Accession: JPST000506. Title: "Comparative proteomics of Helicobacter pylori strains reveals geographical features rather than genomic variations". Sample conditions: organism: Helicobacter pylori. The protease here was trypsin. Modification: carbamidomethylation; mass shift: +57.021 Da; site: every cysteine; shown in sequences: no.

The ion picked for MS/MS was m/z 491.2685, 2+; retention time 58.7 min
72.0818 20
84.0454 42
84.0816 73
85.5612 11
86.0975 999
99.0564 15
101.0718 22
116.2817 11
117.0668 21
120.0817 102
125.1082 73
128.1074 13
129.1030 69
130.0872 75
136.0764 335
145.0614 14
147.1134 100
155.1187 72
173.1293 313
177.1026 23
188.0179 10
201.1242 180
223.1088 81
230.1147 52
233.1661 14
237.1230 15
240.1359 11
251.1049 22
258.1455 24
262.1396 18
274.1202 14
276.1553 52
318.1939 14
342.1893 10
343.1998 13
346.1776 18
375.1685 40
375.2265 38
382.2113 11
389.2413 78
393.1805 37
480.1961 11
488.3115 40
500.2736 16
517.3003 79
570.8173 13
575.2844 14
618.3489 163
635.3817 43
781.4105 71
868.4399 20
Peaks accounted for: y1 +K = 147.1134; y2 +E = 276.1553; y3 +L = 389.2413; y4 +Q = 517.3003; y5 +T = 618.3489; y6 +Y = 781.4105; y7 +S = 868.4399; b2 +LS = 201.1242; y1-H2O = 129.1030; y1-NH3 = 130.0872; y2-H2O = 258.1455; y4-NH3 = 500.2736; b3-H2O = 346.1776; b5-H2O = 575.2844; a2 = 173.1293; internal SY-CO = 223.1088; internal TQ = 230.1147; internal SY = 251.1049; internal TQL = 343.1998; internal YTQ-H2O = 375.1685; internal YTQ = 393.1805; immonium E-H2O = 84.0454; immonium K-NH3 = 84.0816; immonium L/I = 86.0975; immonium Q = 101.0718; immonium Y = 136.0764
Top candidate: LSYTQLEK 0.99
Chemical formula: C44H72N10O15
Calculated monoisotopic mass: 980.5179 Da
Explained intensity: 82%
Cleavages seen: 7 of 7
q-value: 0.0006
Protein: Beta sliding clamp (dnaN, O25242)
Location: 178-185
Taxon: Helicobacter pylori
Stretches of unproven order: none